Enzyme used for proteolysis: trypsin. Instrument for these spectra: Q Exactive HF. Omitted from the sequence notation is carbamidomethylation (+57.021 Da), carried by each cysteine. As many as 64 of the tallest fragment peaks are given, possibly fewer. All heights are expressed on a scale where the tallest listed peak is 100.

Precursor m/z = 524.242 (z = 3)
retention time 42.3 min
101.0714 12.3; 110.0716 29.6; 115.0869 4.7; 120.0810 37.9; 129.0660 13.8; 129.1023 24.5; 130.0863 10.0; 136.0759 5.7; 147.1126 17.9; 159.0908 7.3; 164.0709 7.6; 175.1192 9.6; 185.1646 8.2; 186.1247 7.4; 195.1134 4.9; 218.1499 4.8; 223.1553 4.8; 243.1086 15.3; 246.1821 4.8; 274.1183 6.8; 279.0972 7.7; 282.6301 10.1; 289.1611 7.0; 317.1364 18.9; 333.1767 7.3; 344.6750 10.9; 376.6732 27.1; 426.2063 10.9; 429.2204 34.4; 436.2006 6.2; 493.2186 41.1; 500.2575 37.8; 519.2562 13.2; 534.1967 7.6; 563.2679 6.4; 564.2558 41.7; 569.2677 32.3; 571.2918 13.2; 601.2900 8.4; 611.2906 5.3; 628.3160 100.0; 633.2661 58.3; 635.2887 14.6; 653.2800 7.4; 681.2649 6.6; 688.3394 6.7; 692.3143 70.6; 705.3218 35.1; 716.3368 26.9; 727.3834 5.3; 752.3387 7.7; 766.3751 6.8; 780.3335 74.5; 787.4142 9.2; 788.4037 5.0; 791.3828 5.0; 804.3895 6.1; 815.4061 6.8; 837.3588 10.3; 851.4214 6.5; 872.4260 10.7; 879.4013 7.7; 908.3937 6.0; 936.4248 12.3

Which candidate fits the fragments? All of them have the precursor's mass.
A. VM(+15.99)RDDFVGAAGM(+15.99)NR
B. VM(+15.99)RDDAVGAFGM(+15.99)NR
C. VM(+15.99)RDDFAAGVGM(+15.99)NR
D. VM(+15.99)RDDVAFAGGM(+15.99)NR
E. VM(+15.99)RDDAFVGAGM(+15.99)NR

Choose A, VM(+15.99)RDDFVGAAGM(+15.99)NR.

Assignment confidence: high, 99%
Matched peaks:
628.3160 → y7-CH4SO
780.3335 → b6
692.3143 → y7
633.2661 → b5
564.2558 → y5
493.2186 → y4
120.0810 → immonium F
500.2575 → y5-CH4SO
429.2204 → y4-CH4SO
569.2677 → b5-CH4SO
716.3368 → b6-CH4SO
317.1364 → b5 2+
635.2887 → y6
571.2918 → y6-CH4SO
936.4248 → b8
872.4260 → b8-CH4SO
282.6301 → y5 2+
175.1192 → y1
752.3387 → a6
879.4013 → b7
534.1967 → int(M(+15.99)RDD)
289.1611 → y2
274.1183 → y5-NH3 2+
815.4061 → b7-CH4SO
436.2006 → y3
727.3834 → y8-CH4SO
791.3828 → y8